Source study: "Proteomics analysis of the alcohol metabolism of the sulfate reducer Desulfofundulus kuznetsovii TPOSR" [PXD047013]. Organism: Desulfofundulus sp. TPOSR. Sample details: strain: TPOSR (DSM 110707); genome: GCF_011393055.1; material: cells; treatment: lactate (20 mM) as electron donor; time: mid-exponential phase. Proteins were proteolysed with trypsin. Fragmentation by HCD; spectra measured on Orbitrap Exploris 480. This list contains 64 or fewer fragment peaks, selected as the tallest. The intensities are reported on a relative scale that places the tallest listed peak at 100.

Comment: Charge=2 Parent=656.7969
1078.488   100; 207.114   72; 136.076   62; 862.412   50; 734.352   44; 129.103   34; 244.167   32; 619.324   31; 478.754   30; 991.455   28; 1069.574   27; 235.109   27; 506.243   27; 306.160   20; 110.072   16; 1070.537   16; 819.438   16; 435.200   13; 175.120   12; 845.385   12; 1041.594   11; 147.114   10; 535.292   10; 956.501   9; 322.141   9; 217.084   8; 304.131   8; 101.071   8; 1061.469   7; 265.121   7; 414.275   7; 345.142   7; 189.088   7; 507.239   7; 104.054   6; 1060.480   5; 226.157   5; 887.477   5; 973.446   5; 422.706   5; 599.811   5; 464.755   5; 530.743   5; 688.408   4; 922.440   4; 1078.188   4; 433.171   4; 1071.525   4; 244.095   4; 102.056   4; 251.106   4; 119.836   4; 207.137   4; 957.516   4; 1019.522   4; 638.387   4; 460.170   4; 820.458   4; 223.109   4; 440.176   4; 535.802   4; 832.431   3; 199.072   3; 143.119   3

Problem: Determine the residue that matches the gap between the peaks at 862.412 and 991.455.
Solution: The distance between the peaks is 129.043, which fits the residue mass of glutamate (E), 129.043.

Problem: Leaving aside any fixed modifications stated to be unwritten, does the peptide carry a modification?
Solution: No.

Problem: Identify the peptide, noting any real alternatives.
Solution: AYSEQDLAEMR
Certainty: 99%

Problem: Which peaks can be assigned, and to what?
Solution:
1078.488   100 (y_9); 207.114   72 (a_2); 136.076   62 (immonium Y); 862.412   50 (y_7); 734.352   44 (y_6); 129.103   34 (unknown); 244.167   32 (unknown); 619.324   31 (y_5); 478.754   30 (unknown); 991.455   28 (y_8); 1069.574   27 (unknown); 235.109   27 (b_2); 506.243   27 (y_4); 306.160   20 (y_2); 110.072   16 (unknown); 1070.537   16 (unknown); 819.438   16 (unknown); 435.200   13 (y_3); 175.120   12 (y_1); 845.385   12 (y_7-NH3); 1041.594   11 (unknown); 147.114   10 (unknown); 535.292   10 (unknown); 956.501   9 (unknown); 322.141   9 (b_3); 217.084   8 (internal SE); 304.131   8 (b_3-H2O); 101.071   8 (immonium Q); 1061.469   7 (y_9-NH3); 265.121   7 (unknown); 414.275   7 (unknown); 345.142   7 (internal SEQ); 189.088   7 (internal SE-CO); 507.239   7 (unknown); 104.054   6 (immonium M); 1060.480   5 (y_9-H2O); 226.157   5 (unknown); 887.477   5 (unknown); 973.446   5 (y_8-H2O); 422.706   5 (y_7-H2O^2+); 599.811   5 (unknown); 464.755   5 (unknown); 530.743   5 (y_9-H2O^2+); 688.408   4 (unknown); 922.440   4 (unknown); 1078.188   4 (unknown); 433.171   4 (b_4-H2O); 1071.525   4 (unknown); 244.095   4 (internal QD); 102.056   4 (immonium E); 251.106   4 (unknown); 119.836   4 (unknown); 207.137   4 (unknown); 957.516   4 (unknown); 1019.522   4 (unknown); 638.387   4 (unknown); 460.170   4 (internal SEQD); 820.458   4 (unknown); 223.109   4 (unknown); 440.176   4 (unknown); 535.802   4 (unknown); 832.431   3 (unknown); 199.072   3 (internal SE-H2O); 143.119   3 (unknown)

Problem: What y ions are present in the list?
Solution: y1, y2, y3, y4, y5, y6, y7, y8 and y9.

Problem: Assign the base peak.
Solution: The ion y_9 gives the peak at m/z 1078.488; it corresponds to the last 9 residues (SEQDLAEMR), charge 1+.